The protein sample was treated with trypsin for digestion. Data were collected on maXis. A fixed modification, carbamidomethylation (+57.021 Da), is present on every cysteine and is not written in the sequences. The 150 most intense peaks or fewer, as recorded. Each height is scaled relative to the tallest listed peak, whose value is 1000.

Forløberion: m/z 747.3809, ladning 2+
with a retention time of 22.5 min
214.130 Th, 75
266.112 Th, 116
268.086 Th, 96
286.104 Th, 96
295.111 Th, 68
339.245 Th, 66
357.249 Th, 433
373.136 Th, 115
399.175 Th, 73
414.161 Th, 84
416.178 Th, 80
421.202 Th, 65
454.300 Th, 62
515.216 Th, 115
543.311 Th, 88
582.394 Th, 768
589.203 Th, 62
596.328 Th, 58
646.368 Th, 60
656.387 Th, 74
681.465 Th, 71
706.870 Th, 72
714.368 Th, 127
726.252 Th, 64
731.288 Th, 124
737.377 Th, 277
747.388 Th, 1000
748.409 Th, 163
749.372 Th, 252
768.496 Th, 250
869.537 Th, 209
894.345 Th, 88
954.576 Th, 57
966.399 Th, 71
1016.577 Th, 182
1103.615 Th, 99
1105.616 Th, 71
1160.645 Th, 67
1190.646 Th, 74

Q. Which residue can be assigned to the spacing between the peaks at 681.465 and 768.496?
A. Gap 87.031: serine (S), residue mass 87.032.

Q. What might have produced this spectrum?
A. DSTSSM(ox)TSVPKPLK
Estimated confidence: very strong
Alternative assignments: none close

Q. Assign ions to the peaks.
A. 286.104 b3-18; 357.249 y3; 373.136 b4-18; 543.311 y10-18^2; 582.394 y5; 681.465 y6; 726.252 b7; 768.496 y7; 869.537 y8; 894.345 b9-18; 1016.577 y9; 1103.615 y10; 1190.646 y11